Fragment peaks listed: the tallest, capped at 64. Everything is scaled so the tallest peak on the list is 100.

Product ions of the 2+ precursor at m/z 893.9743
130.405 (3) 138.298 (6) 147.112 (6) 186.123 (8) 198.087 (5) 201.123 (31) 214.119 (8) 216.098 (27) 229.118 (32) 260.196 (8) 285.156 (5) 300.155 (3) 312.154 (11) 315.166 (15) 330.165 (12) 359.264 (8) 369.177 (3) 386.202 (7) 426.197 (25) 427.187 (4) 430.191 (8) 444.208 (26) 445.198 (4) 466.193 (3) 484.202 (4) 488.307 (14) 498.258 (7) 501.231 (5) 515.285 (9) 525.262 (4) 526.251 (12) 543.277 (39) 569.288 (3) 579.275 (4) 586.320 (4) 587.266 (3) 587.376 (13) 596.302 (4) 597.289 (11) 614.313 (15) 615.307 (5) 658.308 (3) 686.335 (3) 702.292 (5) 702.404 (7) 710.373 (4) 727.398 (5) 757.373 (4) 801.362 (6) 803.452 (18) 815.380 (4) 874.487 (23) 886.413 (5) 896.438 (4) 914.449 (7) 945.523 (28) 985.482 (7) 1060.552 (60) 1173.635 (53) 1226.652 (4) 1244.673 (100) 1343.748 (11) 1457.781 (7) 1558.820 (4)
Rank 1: DITNVALDAATDVEVLK, probability 99%
PTMs: none; Formula: C77H131N19O29; Theoretical neutral mass: 1785.9360 Da; Mass error: -1.1 ppm; Intensity explained: 87%; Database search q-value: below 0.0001; Species: Paracoccus denitrificans; Measured neutral mass: 1785.934 Da
Marked peaks: 147.112 = y1; 260.196 = y2; 359.264 = y3; 488.307 = y4; 587.376 = y5; 702.404 = y6; 803.452 = y7; 874.487 = y8; 945.523 = y9; 1060.552 = y10; 1173.635 = y11; 1244.673 = y12; 1343.748 = y13; 1457.781 = y14; 1558.820 = y15; 229.118 = b2; 330.165 = b3; 444.208 = b4; 543.277 = b5; 614.313 = b6; 727.398 = b7; 1226.652 = y12-H2O; 312.154 = b3-H2O; 426.197 = b4-H2O; 525.262 = b5-H2O; 526.251 = b5-NH3; 596.302 = b6-H2O; 597.289 = b6-NH3; 710.373 = b7-NH3; 896.438 = b9-NH3; 201.123 = a2; 515.285 = a5; 586.320 = a6; 186.123 = int(NV-CO); 198.087 = int(TN-H2O); 214.119 = int(NV); 216.098 = int(TN); 285.156 = int(NVA); 300.155 = int(ALD); 315.166 = int(TNV); 386.202 = int(TNVA)

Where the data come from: This one is from Paracoccus denitrificans SD1. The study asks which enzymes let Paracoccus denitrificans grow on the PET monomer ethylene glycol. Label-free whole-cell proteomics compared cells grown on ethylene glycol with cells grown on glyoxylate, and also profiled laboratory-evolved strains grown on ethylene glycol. Recorded for this sample: material: cells. The proteins were cleaved with trypsin. Mass spectrometer: Orbitrap Exploris 480. Fragmentation method: HCD.